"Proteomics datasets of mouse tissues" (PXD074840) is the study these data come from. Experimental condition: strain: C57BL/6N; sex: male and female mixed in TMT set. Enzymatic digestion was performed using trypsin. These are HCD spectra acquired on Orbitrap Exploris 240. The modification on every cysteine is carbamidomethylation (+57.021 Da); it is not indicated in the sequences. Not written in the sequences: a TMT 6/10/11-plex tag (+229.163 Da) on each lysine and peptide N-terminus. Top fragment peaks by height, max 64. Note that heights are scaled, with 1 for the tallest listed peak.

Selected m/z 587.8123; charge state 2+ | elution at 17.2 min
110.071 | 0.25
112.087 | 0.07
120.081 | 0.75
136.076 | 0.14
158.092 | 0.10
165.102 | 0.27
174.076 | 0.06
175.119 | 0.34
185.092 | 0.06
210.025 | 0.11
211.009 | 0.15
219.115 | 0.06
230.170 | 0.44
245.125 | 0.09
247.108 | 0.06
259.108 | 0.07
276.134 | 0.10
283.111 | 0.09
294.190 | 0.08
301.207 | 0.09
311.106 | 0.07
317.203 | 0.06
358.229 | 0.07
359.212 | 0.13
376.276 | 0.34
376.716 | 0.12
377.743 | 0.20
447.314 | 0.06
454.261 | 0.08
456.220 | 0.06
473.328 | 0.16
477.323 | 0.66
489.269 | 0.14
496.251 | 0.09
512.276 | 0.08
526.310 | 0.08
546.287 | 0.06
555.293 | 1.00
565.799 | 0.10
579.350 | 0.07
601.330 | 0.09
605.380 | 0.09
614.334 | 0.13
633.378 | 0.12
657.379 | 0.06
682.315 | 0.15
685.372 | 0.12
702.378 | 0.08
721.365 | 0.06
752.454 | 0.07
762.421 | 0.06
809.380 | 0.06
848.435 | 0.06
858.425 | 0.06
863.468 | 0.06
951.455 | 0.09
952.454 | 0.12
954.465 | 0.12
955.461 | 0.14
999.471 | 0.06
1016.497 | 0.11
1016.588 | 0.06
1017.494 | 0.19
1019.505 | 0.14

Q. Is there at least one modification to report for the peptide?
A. No, none to report.

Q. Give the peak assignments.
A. 110.07 [Imm-H]; 112.09 [Imm-R-NH3]; 120.08 [Imm-F]; 158.09 [y1-NH3]; 175.12 [y1]; 230.17 [tag ion]; 245.13 [y2-NH3]; 317.20 [b1]; 454.26 [b2]; 456.22 [y4-NH3]; 601.33 [b3]; 702.38 [b4]; 721.37 [y6]; 858.43 [y7]

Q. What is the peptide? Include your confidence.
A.
* SHFTPNSR [99%]

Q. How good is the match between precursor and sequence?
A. The m/z should be 587.8120 in theory, so the error is +0.6 ppm.

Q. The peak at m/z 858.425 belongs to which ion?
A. It is y7 at m/z 858.425: the last 7 residues (HFTPNSR), charge 1+.

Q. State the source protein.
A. Homogentisate 1,2-dioxygenase (Hgd, O09173), residues 432 to 439.